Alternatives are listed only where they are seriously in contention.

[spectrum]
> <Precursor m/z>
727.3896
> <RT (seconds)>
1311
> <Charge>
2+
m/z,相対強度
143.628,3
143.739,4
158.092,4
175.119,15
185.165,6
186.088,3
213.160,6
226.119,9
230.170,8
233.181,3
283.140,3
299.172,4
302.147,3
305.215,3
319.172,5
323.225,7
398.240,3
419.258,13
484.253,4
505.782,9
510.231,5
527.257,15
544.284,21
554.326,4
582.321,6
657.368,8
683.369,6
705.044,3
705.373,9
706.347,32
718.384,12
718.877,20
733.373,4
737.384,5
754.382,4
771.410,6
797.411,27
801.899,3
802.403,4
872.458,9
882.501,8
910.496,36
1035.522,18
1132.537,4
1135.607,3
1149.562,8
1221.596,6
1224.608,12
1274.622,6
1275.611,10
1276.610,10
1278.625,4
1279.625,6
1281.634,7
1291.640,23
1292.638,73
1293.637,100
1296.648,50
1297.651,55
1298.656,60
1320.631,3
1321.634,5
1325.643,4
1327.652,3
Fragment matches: y1 +R (175.119), y3 +GS (319.172), y5 +PQ (544.284), y6 +L (657.368), y7 +N (771.410), y8 +T (872.458), y9 +Y (1035.522), b1 +[TMTpro]-N (419.258), b2 +Y (582.321), b3 +T (683.369), b4 +N (797.411), b5 +L (910.496), b7 +PQ (1135.607), y1-17 (158.092), y3-17 (302.147), y5-17 (527.257), y7-17 (754.382), a2 (554.326), a5 (882.501), prec-18^2+ (718.384), prec-17^2+ (718.877), internal PQG (283.140), intact tag (305.215)
Likeliest peptide: [TMTpro]-NYTNLPQGSR
Conf.: 0.99
Other contenders: none close
PTMs: a TMTpro tag on the N-terminus; Molecular formula: C56[13C]7H101N17[15N]2O20; Calculated mass: 1452.7646 Da; Intensity explained: 30%; Bond coverage: 7 of 9; Protein: Solute carrier family 12 member 5 (Slc12a5, Q91V14); Residues: 90-99; Organism: Mus musculus; Precursor neutral mass: 1452.765 Da; Peptide ends: one end was not made by the enzyme

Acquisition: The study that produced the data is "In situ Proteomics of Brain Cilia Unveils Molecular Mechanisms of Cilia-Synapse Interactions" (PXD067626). Sample species: Mus musculus. Conditions of this sample: extract: streptavidin-enriched biotinylated proteins; fraction: fraction 5. Protease used: trypsin. Which fragmentation method? HCD.